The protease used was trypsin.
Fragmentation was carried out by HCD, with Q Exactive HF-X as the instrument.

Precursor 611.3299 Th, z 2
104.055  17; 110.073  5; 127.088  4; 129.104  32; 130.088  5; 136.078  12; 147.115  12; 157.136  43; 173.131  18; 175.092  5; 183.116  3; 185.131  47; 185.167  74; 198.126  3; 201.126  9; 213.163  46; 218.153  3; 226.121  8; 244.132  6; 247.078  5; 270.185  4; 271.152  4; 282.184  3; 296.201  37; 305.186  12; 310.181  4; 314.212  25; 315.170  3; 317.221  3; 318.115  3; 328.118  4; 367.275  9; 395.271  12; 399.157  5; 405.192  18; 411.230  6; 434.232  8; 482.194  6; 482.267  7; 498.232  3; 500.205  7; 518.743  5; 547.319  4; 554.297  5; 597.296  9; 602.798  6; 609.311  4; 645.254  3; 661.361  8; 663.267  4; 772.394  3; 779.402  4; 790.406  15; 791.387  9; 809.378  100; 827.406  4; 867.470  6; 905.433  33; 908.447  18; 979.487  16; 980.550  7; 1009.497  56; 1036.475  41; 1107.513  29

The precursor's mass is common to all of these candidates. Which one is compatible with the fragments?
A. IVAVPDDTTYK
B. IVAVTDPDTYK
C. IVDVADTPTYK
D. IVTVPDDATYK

Answer: D (IVTVPDDATYK). In terms of matched b and y ions, the counts are 5 for A, 5 for B, 5 for C and 11 for D.

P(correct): 99%
Assigned peaks:
ion	m/z
y7	809.378
a2	185.167
y9	1009.497
b2	213.163
b3-H2O	296.201
y1-H2O	129.104
b3	314.212
y8	908.447
internal VT-CO	173.131
y7^2	405.192
y1	147.115
Y immonium	136.078
b4-H2O	395.271
internal VT	201.126
y5	597.296
y4	482.267
internal PDDAT	500.205
y3	411.230
y1-NH3	130.088
internal PDDA	399.157
internal PDD	328.118
internal PDDATY	663.267
y2	310.181
internal VT-H2O	183.116
Probable co-eluting peptide: IAMDENLEGTK, 2+, precursor 610.80. Ions: b2 185.131, y3 305.186, y4 434.232, y5 547.319, y6 661.361, y7 790.406, y8 905.433, y9 1036.475, y10 1107.513